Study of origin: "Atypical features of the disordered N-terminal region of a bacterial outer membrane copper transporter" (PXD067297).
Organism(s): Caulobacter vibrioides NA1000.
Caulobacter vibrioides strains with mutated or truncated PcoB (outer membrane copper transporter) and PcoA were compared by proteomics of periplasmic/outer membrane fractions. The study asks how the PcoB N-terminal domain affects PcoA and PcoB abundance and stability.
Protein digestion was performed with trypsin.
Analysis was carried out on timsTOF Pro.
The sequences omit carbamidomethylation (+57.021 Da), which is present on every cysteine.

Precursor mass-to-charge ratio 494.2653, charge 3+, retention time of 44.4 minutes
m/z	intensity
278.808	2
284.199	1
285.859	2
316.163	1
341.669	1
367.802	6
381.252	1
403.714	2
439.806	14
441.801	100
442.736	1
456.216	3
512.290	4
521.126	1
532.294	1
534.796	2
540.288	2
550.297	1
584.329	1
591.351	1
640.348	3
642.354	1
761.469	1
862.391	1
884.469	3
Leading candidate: TDPVAIMLAIHDGK, 0.90
Molecular formula: C65H109N17O20S
Mass error: -1.0 ppm
Protein: NAD(+) diphosphatase (CCNA_00267, A0A0H3C5J2)
Organism: Caulobacter vibrioides
Residues whose order the peaks leave open: T1-P3, A5-I6, M7-L8, A9-I10, H11-K14
Peaks accounted for:
y8++: 442.736
y4+: 456.216
y10++: 534.796
y11++: 584.329
y6+: 640.348
y8+: 884.469